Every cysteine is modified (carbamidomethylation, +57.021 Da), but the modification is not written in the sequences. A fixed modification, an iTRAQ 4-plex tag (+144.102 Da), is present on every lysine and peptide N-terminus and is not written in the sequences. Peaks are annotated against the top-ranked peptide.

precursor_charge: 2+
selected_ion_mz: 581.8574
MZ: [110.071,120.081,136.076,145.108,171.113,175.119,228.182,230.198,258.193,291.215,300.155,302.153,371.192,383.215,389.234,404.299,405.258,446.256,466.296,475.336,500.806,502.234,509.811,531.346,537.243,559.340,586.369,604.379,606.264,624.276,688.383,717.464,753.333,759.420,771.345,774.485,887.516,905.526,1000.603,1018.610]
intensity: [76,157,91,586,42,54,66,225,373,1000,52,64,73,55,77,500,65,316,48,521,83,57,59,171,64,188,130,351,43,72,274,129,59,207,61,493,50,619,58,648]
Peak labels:
291.215,y(1) +K
404.299,y(2) +L
475.336,y(3) +A
604.379,y(4) +E
717.464,y(5) +L
774.485,y(6) +G
905.526,y(7) +M
258.193,b(1) +L
389.234,b(2) +M
446.256,b(3) +G
559.340,b(4) +L
688.383,b(5) +E
759.420,b(6) +A
586.369,y(4)-H2O
887.516,y(7)-H2O
230.198,a(1)
531.346,a(4)
171.113,int(GL)
300.155,int(GLE)
302.153,int(MGL)
371.192,int(GLEA)
145.108,tag ion
Leading candidate: LMGLEALK
Conf.: confident
PTMs: only the fixed ones
Molecular formula: C47[13C]6H95N11[15N]2O13S
Calculated monoisotopic mass: 1161.7035 Da
Precursor error: -2.8 ppm
Bond coverage: 7 of 7
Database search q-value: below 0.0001
From protein: T-complex protein 1 subunit epsilon (Cct5, P80316)
Organism: Mus musculus
Measured neutral mass: 1161.700 Da
Order not fixed by the main ion series: none

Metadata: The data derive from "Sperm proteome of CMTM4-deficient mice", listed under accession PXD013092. The specimen is from Mus musculus. Experimental condition: material: sperm; itraq mix: Cmtm4 knockout and wild type. Proteolysis: trypsin. The data come from Q Exactive.